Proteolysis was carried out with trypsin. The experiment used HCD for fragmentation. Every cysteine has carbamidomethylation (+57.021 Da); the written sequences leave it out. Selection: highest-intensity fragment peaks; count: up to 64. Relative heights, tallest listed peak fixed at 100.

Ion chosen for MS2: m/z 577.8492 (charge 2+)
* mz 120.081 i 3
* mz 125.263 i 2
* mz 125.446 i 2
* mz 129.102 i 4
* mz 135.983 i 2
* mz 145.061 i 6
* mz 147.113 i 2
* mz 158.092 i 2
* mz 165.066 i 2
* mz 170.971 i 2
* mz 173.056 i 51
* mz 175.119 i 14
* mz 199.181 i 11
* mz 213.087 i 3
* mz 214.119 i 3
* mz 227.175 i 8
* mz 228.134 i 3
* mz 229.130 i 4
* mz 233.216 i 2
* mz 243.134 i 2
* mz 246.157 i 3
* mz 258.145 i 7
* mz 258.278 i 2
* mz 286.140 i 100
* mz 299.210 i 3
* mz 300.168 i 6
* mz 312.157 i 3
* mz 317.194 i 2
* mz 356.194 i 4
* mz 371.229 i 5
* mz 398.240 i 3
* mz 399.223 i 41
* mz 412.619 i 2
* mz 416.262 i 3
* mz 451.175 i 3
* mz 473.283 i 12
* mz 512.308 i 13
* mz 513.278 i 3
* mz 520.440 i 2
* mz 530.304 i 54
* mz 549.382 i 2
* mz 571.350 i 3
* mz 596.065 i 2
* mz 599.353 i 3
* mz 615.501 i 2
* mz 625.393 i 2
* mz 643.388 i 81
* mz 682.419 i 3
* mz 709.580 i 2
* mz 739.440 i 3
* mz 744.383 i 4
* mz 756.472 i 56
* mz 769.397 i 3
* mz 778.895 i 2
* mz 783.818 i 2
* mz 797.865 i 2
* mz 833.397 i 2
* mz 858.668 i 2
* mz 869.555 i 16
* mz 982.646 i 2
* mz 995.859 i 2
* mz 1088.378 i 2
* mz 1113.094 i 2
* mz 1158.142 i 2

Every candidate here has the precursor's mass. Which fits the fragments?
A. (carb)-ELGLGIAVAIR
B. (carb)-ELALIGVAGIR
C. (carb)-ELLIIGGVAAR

(carb)-ELLIIGGVAAR, labeled C.

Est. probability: 99%
Assigned peaks:
145.06 a1
158.09 y1-NH3
173.06 b1
175.12 y1
199.18 int LL-CO
214.12 int GGV
227.18 int LL
228.13 int IGG
229.13 y2-NH3
246.16 y2
258.15 a2
286.14 b2
300.17 y3-NH3
317.19 y3
371.23 a3
399.22 b3
416.26 y4
473.28 y5
512.31 b4
513.28 y6-NH3
530.30 y6
625.39 b5
643.39 y7
682.42 b6
739.44 b7
756.47 y8
869.56 y9
982.65 y10